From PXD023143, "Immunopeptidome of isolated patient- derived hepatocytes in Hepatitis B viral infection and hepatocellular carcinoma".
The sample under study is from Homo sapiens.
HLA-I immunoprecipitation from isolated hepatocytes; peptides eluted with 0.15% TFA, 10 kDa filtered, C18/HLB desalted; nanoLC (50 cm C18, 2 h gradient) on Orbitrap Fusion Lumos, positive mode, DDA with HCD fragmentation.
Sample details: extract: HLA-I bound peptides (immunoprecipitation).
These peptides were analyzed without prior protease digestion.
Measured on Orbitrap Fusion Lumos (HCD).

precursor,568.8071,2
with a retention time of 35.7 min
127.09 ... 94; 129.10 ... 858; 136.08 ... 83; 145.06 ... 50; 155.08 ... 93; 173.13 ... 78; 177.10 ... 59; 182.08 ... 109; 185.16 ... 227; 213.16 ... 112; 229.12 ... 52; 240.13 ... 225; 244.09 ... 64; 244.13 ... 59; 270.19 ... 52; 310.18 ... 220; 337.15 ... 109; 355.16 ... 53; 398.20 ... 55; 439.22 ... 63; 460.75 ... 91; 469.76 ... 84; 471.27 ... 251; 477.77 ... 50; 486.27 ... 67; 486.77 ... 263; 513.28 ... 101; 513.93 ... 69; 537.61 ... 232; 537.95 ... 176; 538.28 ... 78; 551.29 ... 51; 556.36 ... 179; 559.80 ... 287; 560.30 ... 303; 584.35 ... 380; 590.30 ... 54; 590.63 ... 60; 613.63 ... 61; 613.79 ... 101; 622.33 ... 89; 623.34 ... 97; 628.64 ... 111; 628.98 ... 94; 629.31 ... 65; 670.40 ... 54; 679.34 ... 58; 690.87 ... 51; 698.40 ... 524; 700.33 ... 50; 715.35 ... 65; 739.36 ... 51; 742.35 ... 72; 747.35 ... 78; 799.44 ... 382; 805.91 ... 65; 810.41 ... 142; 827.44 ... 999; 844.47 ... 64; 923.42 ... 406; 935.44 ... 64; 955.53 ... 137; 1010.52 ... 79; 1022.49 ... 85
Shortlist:
- RISNINEKY, 99%
Precursor mass error: +0.9 ppm
Protein match: Phosphatidylinositol-3,5-bisphosphate 3-phosphatase MTMR3 (MTMR3, Q13615)
Location: 177-185
Protein's organism: Homo sapiens
Measured neutral mass: 1135.600 Da
Order not shown by the fragments: R1-I2, S3-N4
Interpreted peaks: immonium Y = 136.08 | y1 = 182.08 | b2 = 270.19 | y2 = 310.18 | y3 = 439.22 | b8-NH3 2+ = 469.76 | b4 = 471.27 | a5 = 556.36 | precursor-H2O 2+ = 559.80 | precursor-NH3 2+ = 560.30 | b5 = 584.35 | a6 = 670.40 | b6 = 698.40 | a7 = 799.44 | b7-NH3 = 810.41 | b7 = 827.44 | b8 = 955.53